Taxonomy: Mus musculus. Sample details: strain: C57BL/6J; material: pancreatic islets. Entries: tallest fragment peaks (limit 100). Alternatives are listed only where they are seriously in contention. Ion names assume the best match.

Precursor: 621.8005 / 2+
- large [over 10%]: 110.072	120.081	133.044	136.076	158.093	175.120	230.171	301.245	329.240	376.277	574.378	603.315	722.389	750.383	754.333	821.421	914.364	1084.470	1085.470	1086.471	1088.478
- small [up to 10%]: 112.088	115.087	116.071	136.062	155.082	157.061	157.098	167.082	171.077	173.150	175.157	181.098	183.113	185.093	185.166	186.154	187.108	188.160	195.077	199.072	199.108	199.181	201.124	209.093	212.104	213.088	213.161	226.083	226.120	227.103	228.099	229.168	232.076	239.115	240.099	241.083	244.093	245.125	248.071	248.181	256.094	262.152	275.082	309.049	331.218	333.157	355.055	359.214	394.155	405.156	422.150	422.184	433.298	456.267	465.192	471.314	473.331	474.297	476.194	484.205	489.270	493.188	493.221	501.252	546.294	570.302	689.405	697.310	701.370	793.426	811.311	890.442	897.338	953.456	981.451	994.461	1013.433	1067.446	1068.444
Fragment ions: 175.120 is y1 +R | 262.152 is y2 +S | 422.184 is y3 +C(cam) | 493.221 is y4 +A | 697.310 is y6 +GF | 754.333 is y7 +G | 914.364 is y8 +C(cam) | 329.240 is b1 +(tmt)-V | 489.270 is b2 +C(cam) | 546.294 is b3 +G | 603.315 is b4 +G | 750.383 is b5 +F | 821.421 is b6 +A | 981.451 is b7 +C(cam) | 158.093 is y1-NH3 | 245.125 is y2-NH3 | 405.156 is y3-NH3 | 476.194 is y4-NH3 | 897.338 is y8-NH3 | 301.245 is a1 | 722.389 is a5 | 793.426 is a6 | 953.456 is a7 | 275.082 is int C(cam)GG | 333.157 is int GGFA | 422.150 is int C(cam)GGF | 112.088 is R-NH3 immonium | 120.081 is F immonium | 133.044 is C(cam) immonium | 230.171 is tag ion
Sequences that fit: {"(tmt)-VC(cam)GGFAC(cam)SR": "99%"}
Modifications: a TMT 6/10/11-plex tag on the N-terminus, carbamidomethylation on C2 and carbamidomethylation on C7; Chemical formula: C48[13C]4H84N15[15N]O15S2; Calculated mass: 1241.5848 Da; Precursor mass error: +1.3 ppm; Explained intensity: 47%; Backbone bonds with an ion: 8 of 8; Protein: Tetraspanin-31 (Tspan31, Q9CQ88); Neutral mass: 1241.586 Da; Residues the ladder does not order: none